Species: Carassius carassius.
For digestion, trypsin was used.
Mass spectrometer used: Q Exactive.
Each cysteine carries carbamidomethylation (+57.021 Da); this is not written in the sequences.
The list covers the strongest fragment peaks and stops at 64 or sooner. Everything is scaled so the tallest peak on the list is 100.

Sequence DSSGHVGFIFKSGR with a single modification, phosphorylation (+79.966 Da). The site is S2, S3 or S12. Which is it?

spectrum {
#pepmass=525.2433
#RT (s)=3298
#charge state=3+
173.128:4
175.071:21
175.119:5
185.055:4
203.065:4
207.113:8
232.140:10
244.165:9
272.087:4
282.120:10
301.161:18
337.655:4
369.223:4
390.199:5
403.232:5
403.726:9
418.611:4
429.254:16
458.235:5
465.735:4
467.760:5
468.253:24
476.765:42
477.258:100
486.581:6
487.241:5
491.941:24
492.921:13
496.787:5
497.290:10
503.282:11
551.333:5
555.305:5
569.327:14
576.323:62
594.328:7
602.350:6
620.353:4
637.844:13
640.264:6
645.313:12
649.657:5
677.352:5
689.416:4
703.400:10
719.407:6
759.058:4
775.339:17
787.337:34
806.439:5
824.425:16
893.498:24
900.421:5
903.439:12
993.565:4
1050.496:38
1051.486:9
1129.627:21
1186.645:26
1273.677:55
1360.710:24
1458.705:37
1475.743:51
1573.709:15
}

On the basis of b7 at 640.264, b8 at 787.337 and b9 at 900.421, the site that fits is S12, not S3. Putting the modification on S12 matches b7 at 640.264, b8 at 787.337 and b9 at 900.421; putting it on S2 does not. DSSGHVGFIFKS(+79.97)GR, modified at S12.

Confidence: very high
Interpreted peaks: a2 (175.071) | y1 (175.119) | b2-H2O (185.055) | b2 (203.065) | y2 (232.140) | b3-H2O (272.087) | int SGH (282.120) | y3-H3PO4 (301.161) | y5^2 (337.655) | y4-H3PO4 (429.254) | y8-H2O^2 (487.241) | y9-H3PO4^2 (496.787) | y5-H3PO4 (576.323) | b7 (640.264) | y6-H3PO4 (689.416) | b8 (787.337) | y8-H3PO4 (893.498) | b9 (900.421) | y10-H3PO4 (1129.627) | y11-H3PO4 (1186.645) | y12-H3PO4 (1273.677) | y13-H3PO4 (1360.710) | precursor (1573.709)